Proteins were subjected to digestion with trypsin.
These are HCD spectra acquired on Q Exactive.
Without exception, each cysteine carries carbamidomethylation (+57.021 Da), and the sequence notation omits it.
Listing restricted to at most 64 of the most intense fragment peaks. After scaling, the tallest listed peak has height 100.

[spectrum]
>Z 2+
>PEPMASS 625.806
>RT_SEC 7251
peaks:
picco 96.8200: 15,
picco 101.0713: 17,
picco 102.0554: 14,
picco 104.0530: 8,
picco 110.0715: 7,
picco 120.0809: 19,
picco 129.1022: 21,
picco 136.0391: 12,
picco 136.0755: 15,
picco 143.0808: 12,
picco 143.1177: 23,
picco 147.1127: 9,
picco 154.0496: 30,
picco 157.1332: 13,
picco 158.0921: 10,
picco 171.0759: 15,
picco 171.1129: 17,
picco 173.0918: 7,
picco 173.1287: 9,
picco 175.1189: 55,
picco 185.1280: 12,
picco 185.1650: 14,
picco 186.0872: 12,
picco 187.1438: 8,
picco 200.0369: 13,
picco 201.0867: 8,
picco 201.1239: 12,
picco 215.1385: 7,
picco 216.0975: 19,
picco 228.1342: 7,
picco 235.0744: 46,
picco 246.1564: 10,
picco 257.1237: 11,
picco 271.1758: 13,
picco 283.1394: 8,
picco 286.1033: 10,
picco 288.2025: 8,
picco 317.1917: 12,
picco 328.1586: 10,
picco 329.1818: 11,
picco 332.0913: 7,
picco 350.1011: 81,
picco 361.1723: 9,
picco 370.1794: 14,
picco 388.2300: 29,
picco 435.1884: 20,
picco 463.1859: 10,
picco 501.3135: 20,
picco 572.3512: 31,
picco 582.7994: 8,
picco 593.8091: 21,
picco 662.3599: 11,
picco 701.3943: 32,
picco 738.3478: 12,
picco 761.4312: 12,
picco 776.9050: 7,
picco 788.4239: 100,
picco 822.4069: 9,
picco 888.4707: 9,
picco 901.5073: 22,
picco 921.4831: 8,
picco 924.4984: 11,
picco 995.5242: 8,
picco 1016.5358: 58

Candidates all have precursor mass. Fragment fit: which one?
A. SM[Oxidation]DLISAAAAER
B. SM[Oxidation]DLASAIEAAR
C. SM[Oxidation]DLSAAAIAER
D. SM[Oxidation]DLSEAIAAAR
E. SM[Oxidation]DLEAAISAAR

D
Matched fragment ions of the b and y series: 7 for A, 9 for B, 8 for C, 13 for D and 9 for E.

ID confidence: 99%
Marked peaks:
m/z 175.1189: y1
m/z 246.1564: y2
m/z 317.1917: y3
m/z 388.2300: y4
m/z 501.3135: y5
m/z 572.3512: y6
m/z 701.3943: y7
m/z 788.4239: y8
m/z 901.5073: y9
m/z 1016.5358: y10
m/z 235.0744: b2
m/z 350.1011: b3
m/z 463.1859: b4
m/z 158.0921: y1-NH3
m/z 171.0759: b2-CH4SO
m/z 286.1033: b3-CH4SO
m/z 332.0913: b3-H2O
m/z 435.1884: a4
m/z 593.8091: parent-CH4SO++
m/z 143.0808: internal AA
m/z 157.1332: internal AI-CO
m/z 173.0918: internal EA-CO
m/z 173.1287: internal LS-CO
m/z 185.1280: internal AI
m/z 201.0867: internal EA
m/z 201.1239: internal LS
m/z 102.0554: imm E
m/z 104.0530: imm M